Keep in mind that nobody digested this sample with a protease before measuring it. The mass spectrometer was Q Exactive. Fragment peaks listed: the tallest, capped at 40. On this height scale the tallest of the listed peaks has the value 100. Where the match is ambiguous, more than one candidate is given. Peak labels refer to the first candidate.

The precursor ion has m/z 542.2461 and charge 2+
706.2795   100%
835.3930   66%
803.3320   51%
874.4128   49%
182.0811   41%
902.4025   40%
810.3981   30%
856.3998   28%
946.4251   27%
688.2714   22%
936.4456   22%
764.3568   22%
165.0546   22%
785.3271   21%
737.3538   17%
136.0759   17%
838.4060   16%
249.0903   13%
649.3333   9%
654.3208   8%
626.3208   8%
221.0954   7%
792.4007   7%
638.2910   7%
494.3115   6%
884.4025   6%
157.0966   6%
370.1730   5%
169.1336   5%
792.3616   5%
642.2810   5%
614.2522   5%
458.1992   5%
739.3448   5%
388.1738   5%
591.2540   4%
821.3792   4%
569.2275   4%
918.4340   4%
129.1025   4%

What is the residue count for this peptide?
Residues: 9.

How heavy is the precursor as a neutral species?
It is 1082.478 Da, since (m/z − 1.00728) × 2 gives that value.

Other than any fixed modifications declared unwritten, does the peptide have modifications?
Yes, this peptide has oxidation on M1.

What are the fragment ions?
* 182.0811 = y1
* 649.3333 = y5
* 764.3568 = y6
* 835.3930 = y7
* 936.4456 = y8
* 249.0903 = b2
* 591.2540 = b5
* 706.2795 = b6
* 803.3320 = b7
* 902.4025 = b8
* 918.4340 = y8-H2O
* 642.2810 = b6-CH4SO
* 688.2714 = b6-H2O
* 785.3271 = b7-H2O
* 838.4060 = b8-CH4SO
* 221.0954 = a2
* 874.4128 = a8
* 458.1992 = int. ADRD
* 136.0759 = immonium Y

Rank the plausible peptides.
1) M[Oxidation]TADRDPVY 0.99

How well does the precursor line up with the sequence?
Calc. m/z 542.2424, error +6.8 ppm.

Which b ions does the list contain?
b2, b5, b6, b7 and b8.